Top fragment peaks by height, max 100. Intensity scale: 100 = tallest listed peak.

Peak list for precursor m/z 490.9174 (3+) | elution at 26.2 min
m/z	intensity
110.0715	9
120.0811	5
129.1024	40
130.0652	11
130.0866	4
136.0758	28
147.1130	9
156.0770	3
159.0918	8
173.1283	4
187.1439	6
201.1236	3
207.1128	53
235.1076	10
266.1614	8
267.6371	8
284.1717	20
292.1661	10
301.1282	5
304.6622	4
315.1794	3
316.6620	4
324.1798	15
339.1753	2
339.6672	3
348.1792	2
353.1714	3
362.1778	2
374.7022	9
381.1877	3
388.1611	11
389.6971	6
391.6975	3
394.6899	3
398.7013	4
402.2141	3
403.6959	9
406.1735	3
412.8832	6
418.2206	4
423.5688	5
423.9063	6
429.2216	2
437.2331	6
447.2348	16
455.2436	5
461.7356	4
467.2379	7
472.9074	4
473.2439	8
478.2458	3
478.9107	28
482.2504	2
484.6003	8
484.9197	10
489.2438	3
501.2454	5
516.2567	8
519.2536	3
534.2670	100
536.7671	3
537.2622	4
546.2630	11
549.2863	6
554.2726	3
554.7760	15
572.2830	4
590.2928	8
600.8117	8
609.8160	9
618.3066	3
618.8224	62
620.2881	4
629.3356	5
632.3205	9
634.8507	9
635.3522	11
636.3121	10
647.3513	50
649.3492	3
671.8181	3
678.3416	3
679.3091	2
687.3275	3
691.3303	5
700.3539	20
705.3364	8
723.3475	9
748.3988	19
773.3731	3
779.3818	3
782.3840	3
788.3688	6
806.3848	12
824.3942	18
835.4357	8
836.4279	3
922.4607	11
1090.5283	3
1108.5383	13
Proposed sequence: AYKWSSTLSYHK, 0.99
Mods: none
Elemental formula: C69H99N17O19
Precursor neutral mass: 1469.730 Da
Fragment matches:
y4 534.27
y10^2 618.82
a2 207.11
y5 647.35
y1-H2O 129.10
imm. Y 136.08
y2 284.17
y11^2 700.35
y6 748.40
b7 824.39
y3 447.23
y5^2 324.18
y9^2 554.78
y9 1108.54
b7-H2O 806.38
y8 922.46
y9-NH3^2 546.26
internal SYH 388.16
b5 636.31
b2 235.11
internal YK 292.17
b6 723.35
y6^2 374.70
y1 147.11
b7-H2O^2 403.70
imm. H 110.07
y10-H2O^2 609.82
y7 835.44
y4^2 267.64
imm. W 159.09
y2-H2O 266.16
y4-H2O 516.26
b6-H2O 705.34
y11^3 467.24
b4 549.29
y10^3 412.88
internal LSYH 501.25
y5-H2O 629.34
internal YH 301.13
y1-NH3 130.09
y7^2 418.22
internal LS-CO 173.13
y8^2 461.74
y9-H2O 1090.53
b5-H2O 618.31
internal LS 201.12
internal KWSS 489.24
internal KWS 402.21
internal KW 315.18
internal YKW 478.25
b6-H2O^2 353.17
b6^2 362.18
y3-H2O 429.22

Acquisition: How were the ions fragmented? By HCD. Source: synthetic peptides.